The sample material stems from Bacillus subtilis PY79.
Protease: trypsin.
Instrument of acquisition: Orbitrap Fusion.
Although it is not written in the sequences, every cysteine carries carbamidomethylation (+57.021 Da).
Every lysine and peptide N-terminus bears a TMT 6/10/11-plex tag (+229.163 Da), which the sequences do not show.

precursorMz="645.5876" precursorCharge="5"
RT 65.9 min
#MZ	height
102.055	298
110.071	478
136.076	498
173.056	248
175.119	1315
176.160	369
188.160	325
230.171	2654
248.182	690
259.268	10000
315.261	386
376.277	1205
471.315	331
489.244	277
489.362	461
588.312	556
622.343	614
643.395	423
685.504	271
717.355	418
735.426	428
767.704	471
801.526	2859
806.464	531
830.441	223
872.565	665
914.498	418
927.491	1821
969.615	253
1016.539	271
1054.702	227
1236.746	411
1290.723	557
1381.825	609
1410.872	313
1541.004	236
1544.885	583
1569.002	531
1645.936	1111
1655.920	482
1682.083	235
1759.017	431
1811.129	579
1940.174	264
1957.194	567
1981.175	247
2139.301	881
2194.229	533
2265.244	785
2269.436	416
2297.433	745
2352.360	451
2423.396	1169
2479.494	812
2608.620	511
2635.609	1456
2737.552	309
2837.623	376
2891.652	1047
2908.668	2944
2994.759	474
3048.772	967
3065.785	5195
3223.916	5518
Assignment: VKDAPIKEIEEKPLEVAQDR (prob. 99%)
PTMs: only the fixed ones; Chemical formula: C133[13C]16H251N31[15N]4O42; Theoretical neutral mass: 3222.8999 Da; Bond coverage: 13 of 19
Annotated peaks: immonium E = 102.055, y1 = 175.119, intact tag = 230.171, y4 = 489.244, y5 = 588.312, y6 = 717.355, b3 = 801.526, y7 = 830.441, b4 = 872.565, y8 = 927.491, b5 = 969.615, a8 = 1541.004, b8 = 1569.002, y12 = 1655.920, b9 = 1682.083, b10 = 1811.129, b11 = 1940.174, a12 = 2269.436, b12 = 2297.433, y16 = 2352.360, y17 = 2423.396, parent = 3223.916